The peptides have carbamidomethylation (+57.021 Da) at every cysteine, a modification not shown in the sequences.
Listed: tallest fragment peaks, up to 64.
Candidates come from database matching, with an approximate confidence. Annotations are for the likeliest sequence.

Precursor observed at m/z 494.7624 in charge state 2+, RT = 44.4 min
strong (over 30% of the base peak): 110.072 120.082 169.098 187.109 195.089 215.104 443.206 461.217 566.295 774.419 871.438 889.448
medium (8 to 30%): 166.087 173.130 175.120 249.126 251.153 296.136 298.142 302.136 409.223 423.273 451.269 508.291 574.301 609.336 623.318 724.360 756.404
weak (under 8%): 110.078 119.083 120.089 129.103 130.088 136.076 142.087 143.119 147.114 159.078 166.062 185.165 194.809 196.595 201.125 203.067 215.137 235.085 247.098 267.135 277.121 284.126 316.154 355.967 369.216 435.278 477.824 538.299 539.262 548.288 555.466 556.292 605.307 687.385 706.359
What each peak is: 110.072 immonium H; 120.082 immonium F; 159.078 int. GT; 166.087 y1; 173.130 int. SL-CO; 187.109 a2; 195.089 int. HG; 201.125 int. SL; 203.067 int. DS; 215.104 b2; 249.126 y2-H2O; 251.153 int. LH; 267.135 y2; 284.126 b3-H2O; 296.136 int. HGT; 298.142 int. DSL-H2O; 302.136 b3; 316.154 int. DSL; 409.223 int. LHGT; 443.206 y4-H2O; 451.269 int. SLLH; 461.217 y4; 556.292 y5-H2O; 574.301 y5; 687.385 y6; 756.404 y7-H2O; 774.419 y7; 871.438 y8-H2O; 889.448 y8
Proposed peptide: VDSLLHGTF - 0.99
PTMs: none
Calculated mass: 987.5025 Da
Explained intensity: 75%
Protein match: tRNA (adenine(58)-N(1))-methyltransferase non-catalytic subunit TRM6 (TRMT6, Q9UJA5)

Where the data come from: The sample is from Homo sapiens. Dissociation method: HCD.